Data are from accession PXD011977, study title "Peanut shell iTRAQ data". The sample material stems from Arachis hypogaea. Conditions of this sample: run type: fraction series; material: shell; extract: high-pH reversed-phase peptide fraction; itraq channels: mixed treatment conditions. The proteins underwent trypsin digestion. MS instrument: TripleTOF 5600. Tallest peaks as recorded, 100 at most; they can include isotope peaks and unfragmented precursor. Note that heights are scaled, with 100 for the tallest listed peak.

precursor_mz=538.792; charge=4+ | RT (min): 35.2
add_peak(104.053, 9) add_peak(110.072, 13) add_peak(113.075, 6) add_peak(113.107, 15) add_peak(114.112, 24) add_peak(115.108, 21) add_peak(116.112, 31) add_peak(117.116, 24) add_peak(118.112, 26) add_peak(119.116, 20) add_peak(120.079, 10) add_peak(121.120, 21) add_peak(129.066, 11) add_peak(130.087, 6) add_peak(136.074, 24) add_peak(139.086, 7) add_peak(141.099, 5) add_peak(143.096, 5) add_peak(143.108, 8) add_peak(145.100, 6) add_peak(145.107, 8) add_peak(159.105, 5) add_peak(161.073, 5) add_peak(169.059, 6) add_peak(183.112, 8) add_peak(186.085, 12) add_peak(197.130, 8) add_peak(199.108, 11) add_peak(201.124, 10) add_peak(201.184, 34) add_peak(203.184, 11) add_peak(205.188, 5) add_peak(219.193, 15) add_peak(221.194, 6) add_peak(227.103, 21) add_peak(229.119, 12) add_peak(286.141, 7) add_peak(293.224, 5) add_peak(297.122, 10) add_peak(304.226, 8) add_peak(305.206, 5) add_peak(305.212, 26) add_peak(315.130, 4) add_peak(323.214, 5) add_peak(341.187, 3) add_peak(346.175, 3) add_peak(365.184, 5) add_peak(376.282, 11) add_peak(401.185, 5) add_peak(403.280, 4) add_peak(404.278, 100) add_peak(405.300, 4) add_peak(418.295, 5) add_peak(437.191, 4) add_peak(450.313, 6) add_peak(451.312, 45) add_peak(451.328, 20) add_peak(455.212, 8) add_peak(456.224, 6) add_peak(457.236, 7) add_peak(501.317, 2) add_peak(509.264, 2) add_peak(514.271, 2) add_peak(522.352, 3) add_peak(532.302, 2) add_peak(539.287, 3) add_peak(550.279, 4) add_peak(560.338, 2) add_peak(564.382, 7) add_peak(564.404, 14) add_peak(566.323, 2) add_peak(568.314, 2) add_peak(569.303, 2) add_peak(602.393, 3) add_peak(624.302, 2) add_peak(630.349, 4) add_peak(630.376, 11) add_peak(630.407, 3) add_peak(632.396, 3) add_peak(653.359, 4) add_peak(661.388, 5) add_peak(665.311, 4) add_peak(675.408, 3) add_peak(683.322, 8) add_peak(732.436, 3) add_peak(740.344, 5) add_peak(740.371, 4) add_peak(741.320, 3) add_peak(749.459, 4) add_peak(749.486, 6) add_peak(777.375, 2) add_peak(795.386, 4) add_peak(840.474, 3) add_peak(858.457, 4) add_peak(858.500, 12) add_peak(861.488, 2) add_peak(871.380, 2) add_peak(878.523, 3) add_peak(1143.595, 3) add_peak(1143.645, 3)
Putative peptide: (itraq8)-VPELDLDGMEGQIK(itraq8) [99%]
Elemental formula: C80[13C]14H158N22[15N]2O30S | Monoisotopic mass: 2151.1707 Da | Explained intensity: 50% | Bonds covered: 9 of 13
Peak identities: {"404.28": "b1+", "451.31": "y1+", "116.11": "tag reporter", "118.11": "tag reporter", "305.21": "whole tag", "117.12": "tag reporter", "114.11": "tag reporter", "121.12": "tag reporter", "115.11": "tag reporter", "119.12": "tag reporter", "113.11": "tag reporter", "564.40": "y2+", "858.50": "b5+", "376.28": "a1+", "630.38": "b3+", "297.12": "int. EGQ-H2O", "104.05": "immonium M", "455.21": "int. PELD", "683.32": "int. PELDLD", "286.14": "int. LDG", "749.49": "y4+", "315.13": "int. EGQ", "732.44": "y4-NH3+", "840.47": "b5-H2O+", "878.52": "y5+", "675.41": "y3-NH3+", "1143.60": "b8+", "602.39": "a3+", "501.32": "b2+", "861.49": "y5-NH3+"}